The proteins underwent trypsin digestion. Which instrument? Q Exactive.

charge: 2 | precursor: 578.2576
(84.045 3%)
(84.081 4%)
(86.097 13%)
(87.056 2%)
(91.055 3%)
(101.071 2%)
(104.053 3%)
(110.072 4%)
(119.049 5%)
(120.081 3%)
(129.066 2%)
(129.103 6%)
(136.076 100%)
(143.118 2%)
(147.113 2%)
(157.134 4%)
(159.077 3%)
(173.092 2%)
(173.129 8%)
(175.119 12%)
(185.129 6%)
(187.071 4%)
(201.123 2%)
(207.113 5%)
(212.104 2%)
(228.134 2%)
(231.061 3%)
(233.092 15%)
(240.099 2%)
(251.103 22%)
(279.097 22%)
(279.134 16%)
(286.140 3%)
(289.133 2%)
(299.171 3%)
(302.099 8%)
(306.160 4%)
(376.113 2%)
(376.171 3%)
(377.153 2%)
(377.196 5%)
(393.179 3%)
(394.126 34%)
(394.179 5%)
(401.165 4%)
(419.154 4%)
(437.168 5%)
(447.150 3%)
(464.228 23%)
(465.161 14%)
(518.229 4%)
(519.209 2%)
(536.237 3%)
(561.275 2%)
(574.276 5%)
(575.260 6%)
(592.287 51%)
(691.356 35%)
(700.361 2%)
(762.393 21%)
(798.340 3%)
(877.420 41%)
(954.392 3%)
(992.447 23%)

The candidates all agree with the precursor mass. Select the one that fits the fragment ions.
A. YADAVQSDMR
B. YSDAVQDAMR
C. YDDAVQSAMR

Choice C (YDDAVQSAMR). Per candidate, the matched b and y ions number 3 for A, 7 for B and 12 for C.

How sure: 99%
Assignments: 84.045 = Imm-Q-17, 101.071 = Imm-Q, 104.053 = Imm-M, 136.076 = Imm-Y, 159.077 = internal SA, 175.119 = y1, 187.071 = internal DA, 228.134 = internal VQ, 231.061 = internal DD, 251.103 = a2, 279.097 = b2, 286.140 = internal DAV, 289.133 = y2-17, 299.171 = internal AVQ, 302.099 = internal DDA, 306.160 = y2, 376.113 = b3-18, 377.196 = y3, 394.126 = b3, 401.165 = internal DDAV, 437.168 = a4, 447.150 = b4-18, 464.228 = y4, 465.161 = b4, 574.276 = y5-18, 575.260 = y5-17, 592.287 = y5, 691.356 = y6, 762.393 = y7, 877.420 = y8, 992.447 = y9